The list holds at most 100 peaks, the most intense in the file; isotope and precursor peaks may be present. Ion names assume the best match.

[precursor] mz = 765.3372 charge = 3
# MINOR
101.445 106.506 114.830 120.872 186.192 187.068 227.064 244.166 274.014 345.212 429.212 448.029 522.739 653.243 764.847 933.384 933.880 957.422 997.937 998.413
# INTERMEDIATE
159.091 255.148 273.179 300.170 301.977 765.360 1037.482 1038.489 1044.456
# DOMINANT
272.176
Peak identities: 159.091 immonium W; 244.166 y2; 272.176 a2; 273.179 a2 M+1; 300.170 b2; 345.212 y3; 429.212 b3; 933.384 y18++; 933.880 y18++ M+1; 957.422 y9; 1044.456 y10
Candidates:
#1 WIEC(+57.02)SSSGETISSSHEGDTPK: 0.90
Chemical formula: C94H144N26O39S | Calculated mass: 2292.9805 Da | Precursor error: +4.1 ppm | Explained intensity: 54% | Bond coverage: 6 of 20 | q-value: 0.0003 | Precursor neutral mass: 2292.990 Da

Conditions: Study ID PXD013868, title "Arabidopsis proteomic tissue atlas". Taxonomy: Arabidopsis thaliana. Experimental condition: strain: Columbia-0; genotype: wild type. Digest: trypsin. The measurements used Q Exactive HF as the mass spectrometer and HCD for fragmentation.